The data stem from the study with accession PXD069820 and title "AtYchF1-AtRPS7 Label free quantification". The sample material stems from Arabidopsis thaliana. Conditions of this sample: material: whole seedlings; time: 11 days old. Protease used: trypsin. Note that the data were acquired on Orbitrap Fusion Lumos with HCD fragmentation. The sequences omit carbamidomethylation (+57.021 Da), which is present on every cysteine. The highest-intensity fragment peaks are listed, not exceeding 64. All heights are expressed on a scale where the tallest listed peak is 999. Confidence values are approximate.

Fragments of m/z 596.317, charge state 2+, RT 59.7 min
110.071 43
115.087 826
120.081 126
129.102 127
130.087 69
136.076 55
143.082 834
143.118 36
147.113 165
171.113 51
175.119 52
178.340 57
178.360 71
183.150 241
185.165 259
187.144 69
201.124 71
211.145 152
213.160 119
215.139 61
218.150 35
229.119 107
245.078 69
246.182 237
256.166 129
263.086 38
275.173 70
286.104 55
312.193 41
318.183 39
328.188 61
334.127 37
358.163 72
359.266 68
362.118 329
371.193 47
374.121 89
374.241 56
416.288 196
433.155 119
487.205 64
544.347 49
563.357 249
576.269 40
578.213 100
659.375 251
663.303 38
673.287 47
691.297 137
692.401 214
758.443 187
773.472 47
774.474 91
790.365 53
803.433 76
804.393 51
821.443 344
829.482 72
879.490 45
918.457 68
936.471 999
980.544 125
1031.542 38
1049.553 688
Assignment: (+43.01)-VLDEEFGIVK, probability 75%
Marked peaks: 936.471 [y8] | 143.082 [b1] | 115.087 [a1] | 1049.553 [y9] | 821.443 [y7] | 185.165 [IV-CO internal] | 563.357 [y5] | 246.182 [y2] | 692.401 [y6] | 416.288 [y4] | 147.113 [y1] | 256.166 [b2] | 129.102 [y1-H2O] | 120.081 [immonium F] | 213.160 [IV internal] | 229.119 [LD internal] | 374.121 [DEE internal] | 803.433 [y7-H2O] | 358.163 [LDE internal] | 201.124 [LD-CO internal] | 245.078 [DE internal] | 130.087 [y1-NH3] | 918.457 [y8-H2O] | 359.266 [y3] | 487.205 [LDEE internal] | 171.113 [GI internal] | 371.193 [b3] | 318.183 [FGI internal] | 1031.542 [y9-H2O] | 143.118 [GI-CO internal]